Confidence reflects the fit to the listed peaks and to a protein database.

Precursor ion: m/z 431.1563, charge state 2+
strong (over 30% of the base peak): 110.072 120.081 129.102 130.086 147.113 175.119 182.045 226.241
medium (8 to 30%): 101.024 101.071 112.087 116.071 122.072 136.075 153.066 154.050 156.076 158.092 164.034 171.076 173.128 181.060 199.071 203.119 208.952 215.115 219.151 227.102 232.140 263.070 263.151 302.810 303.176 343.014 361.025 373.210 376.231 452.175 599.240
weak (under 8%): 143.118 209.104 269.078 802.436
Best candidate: DM(+15.99)FC(+45.99)AGR
Estimated confidence: 99%
Elemental formula: C33H52N10O11S3 | Precursor error: +0.2 ppm | Matched intensity: 27% | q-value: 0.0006 | Species: Homo sapiens
Fragment matches:
  175.119 y1
  232.140 y2
  303.176 y3
  452.175 y4
  599.240 y5
  263.070 b2
  158.092 y1-NH3
  215.115 y2-NH3
  199.071 b2-CH4SO
  112.087 Imm-R-NH3
  120.081 Imm-F

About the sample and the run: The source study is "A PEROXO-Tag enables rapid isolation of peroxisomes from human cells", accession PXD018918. The sample material stems from Homo sapiens. Sample details: strain: HEK293T; material: whole-cell lysate; extract: none (whole-cell digest); pool: Control-PEROXO and HA-PEROXO cells combined, high pH fractionated. The proteins had been digested by trypsin. The peptides were measured on Q Exactive HF-X.